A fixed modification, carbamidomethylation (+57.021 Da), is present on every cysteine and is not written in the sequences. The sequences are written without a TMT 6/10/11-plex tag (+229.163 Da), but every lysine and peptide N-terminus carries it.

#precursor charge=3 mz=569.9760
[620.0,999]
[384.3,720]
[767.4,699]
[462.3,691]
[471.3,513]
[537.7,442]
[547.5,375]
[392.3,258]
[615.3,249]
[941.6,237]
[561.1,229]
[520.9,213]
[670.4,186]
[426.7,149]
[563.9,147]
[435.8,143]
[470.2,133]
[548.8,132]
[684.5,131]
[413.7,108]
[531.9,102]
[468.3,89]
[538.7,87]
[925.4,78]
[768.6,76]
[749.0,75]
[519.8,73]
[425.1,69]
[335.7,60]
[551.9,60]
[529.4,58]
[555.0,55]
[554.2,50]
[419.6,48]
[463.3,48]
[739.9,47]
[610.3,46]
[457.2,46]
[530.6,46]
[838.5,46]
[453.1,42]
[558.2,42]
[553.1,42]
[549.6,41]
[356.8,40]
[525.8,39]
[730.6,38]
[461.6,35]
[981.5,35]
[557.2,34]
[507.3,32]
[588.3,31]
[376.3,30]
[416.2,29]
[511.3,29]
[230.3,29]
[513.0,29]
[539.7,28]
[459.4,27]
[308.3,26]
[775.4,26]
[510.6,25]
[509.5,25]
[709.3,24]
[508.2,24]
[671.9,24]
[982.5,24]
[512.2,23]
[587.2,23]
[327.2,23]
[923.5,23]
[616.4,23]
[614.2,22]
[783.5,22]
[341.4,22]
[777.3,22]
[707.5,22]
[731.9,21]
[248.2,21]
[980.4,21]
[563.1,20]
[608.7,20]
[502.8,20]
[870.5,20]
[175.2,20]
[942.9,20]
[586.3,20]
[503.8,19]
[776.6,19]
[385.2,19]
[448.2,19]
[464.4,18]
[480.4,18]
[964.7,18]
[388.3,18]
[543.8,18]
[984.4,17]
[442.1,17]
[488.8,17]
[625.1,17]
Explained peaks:
ion	m/z
y6	670.4
y7(2+)	384.3
y8	838.5
y9	925.4
y11(2+)	547.5
b2	468.3
b3	615.3
b5	783.5
b5(2+)	392.3
b6(2+)	435.8
b7	941.6
b7(2+)	471.3
b8(2+)	519.8
b12(2+)	731.9
b6-H2O(2+)	426.7
b7-H2O	923.5
b7-H2O(2+)	462.3
a4	684.5
y7 or b13(2+)	767.4
parent-H2O(3+)	563.9
b3 isotope	616.4
Putative peptide: THFPASAPPAQQAR - 99%
Modifications: only the fixed ones | Chemical formula: C73[13C]4H119N22[15N]O21 | Matched intensity: 51% | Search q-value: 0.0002 | Protein match: 26S proteasome non-ATPase regulatory subunit 3 (PAPYR_5327, A0ABQ8UKQ9) | Organism: Paratrimastix pyriformis | Residues the ladder does not order: T1-H2, P4-A5, P9-Q12, A13-R14

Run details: Derived from Paratrimastix pyriformis. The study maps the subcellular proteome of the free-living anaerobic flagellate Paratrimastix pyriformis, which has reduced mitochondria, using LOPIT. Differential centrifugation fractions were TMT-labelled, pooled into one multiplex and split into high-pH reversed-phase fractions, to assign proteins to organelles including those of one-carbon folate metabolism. The sample: material: cells; tmt channels: differential centrifugation subcellular fractions (LOPIT). Proteins were digested with trypsin. The instrument in this experiment was Orbitrap Fusion; ions were fragmented by CID. The fragment scans are low resolution (about ±0.5 m/z).